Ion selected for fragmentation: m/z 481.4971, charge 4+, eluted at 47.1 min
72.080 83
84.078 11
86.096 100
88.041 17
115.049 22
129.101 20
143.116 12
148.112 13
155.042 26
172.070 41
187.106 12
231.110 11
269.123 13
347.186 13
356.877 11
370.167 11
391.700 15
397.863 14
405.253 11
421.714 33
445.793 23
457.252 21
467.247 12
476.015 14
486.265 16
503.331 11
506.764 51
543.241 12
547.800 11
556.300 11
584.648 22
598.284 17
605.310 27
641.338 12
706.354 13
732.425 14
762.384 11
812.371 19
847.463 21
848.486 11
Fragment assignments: 641.338 y5 | 421.714 y7(2+) +SN | 506.764 y9(2+) +GL | 556.300 y10(2+) +V | 584.648 y16(3+) | 172.070 b2 +GN | 269.123 b3 +P | 370.167 b4 +T | 598.284 b6 +VE | 812.371 b8 +VD | 605.310 y11-17(2+) | 155.042 b2-17 | 72.080 imm. V | 86.096 imm. L/I
Hits:
* GNPTVEVDVGLSNGTK(carb)HR: very low, 35%

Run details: The origin of the sample is Morus alba. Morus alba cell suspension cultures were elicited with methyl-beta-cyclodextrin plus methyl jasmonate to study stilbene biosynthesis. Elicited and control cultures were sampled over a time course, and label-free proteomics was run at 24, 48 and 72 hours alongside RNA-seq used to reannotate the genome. Experimental condition: material: suspension culture cells; extract: total protein, phenol extraction, tryptic digest. The protease here was trypsin. Measured on 6550 iFunnel Q-TOF LC/MS (CID).